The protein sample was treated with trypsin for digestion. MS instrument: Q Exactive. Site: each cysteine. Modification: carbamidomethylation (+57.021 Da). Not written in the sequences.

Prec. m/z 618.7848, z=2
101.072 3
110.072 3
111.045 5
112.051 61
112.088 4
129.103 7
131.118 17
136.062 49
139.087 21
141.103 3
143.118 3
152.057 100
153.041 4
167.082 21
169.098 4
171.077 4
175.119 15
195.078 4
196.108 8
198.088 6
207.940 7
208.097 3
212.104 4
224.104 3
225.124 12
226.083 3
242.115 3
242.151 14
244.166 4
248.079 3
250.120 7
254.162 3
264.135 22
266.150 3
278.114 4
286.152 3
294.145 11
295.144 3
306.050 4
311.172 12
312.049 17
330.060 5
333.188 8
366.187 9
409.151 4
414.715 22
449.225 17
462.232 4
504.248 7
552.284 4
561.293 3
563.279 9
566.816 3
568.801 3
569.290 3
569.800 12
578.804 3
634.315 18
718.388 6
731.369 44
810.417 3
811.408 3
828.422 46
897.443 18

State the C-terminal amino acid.
Arginine (R)

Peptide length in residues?
11 amino acid residues.

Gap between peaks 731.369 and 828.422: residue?
Delta = 97.053; match: proline (P) (residue mass 97.053).

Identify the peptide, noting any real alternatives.
* LQS[Phospho]PPATEASR [confident]

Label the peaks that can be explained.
[(101.072, "immonium Q"), (112.088, "immonium R-NH3"), (175.119, "y1"), (225.124, "b2-NH3"), (242.151, "b2"), (266.150, "int(PPA)"), (311.172, "b3-H3PO4"), (333.188, "y3"), (366.187, "y7 2+"), (409.151, "b3"), (414.715, "y8 2+"), (449.225, "y9-H3PO4 2+"), (462.232, "y4"), (563.279, "y5"), (569.800, "prec-H3PO4 2+"), (634.315, "y6"), (731.369, "y7"), (810.417, "y8-H2O"), (828.422, "y8"), (897.443, "y9-H3PO4")]

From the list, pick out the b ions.
b2 and b3.

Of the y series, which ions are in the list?
y1, y3, y4, y5, y6, y7 and y8.

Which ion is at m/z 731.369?
The annotation at m/z 731.369 is y7, which stands for the last 7 residues (PATEASR), charge 1+.

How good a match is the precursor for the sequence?
Referenced to the computed m/z of 618.7846, the error is +0.3 ppm.